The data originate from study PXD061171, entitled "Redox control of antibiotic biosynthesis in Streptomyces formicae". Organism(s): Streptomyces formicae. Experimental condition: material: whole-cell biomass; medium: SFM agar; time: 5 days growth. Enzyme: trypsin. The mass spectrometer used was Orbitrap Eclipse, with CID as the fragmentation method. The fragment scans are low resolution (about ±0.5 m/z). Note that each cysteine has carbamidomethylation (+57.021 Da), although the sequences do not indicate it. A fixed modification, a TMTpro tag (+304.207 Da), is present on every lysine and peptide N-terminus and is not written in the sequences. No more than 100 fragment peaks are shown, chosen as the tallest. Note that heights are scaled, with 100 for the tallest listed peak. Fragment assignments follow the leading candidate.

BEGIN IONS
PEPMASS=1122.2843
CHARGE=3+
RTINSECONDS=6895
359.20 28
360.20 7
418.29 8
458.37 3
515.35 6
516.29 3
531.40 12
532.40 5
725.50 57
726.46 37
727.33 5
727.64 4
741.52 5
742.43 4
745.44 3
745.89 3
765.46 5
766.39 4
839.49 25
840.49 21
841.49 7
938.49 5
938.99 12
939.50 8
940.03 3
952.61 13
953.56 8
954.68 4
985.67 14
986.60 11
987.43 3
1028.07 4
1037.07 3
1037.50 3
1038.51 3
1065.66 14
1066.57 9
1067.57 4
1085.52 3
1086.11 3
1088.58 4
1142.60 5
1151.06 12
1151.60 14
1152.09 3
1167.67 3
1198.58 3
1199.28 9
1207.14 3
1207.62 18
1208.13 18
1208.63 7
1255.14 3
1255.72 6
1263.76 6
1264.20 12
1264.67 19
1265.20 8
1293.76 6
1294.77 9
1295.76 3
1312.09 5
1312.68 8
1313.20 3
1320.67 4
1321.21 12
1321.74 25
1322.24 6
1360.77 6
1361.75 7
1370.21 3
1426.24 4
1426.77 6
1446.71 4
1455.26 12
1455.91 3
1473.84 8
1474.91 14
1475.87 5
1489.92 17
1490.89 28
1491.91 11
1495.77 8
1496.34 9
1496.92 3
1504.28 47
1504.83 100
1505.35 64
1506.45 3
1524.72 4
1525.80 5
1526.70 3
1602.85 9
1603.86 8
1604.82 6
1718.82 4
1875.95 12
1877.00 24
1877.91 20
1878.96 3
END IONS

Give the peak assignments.
y3 +PSR (359.20), y4 +V (458.37), y5 +G (515.35), y7 +PL (725.50), y8 +N (839.49), y9 +L (952.61), y10 +I (1065.66), y12 +DI (1293.76), y14 +PV (1489.92), y14^2 (745.44), y24^2 (1312.68), b1 +I (418.29), b2 +L (531.40), b4 +PI (741.52), b6 +ED (985.67), b10 (1473.84), b11 +E (1602.85), b14 +DGT (1875.95), b18^2 (1151.06), b19^2 +I (1207.62), b20^2 +L (1263.76), b21^2 +N (1321.21), b25^2 (1504.28), b10-18 (1455.91), y3+i (360.20), y5+i (516.29), b2+i (532.40), y9+i (953.56), b6+i (986.60), y10+i (1066.57), b11+i (1603.86)

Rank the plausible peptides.
ILPIEDMPFLEDGTPVDIILNPLGVPSR (0.99)

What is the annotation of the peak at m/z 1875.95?
m/z 1875.95 is identified as b14, representing the first 14 residues (ILPIEDMPFLEDGT), charge 1+.

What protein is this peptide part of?
DNA-directed RNA polymerase subunit beta (rpoB, A0A291QE99), residues 884 to 911.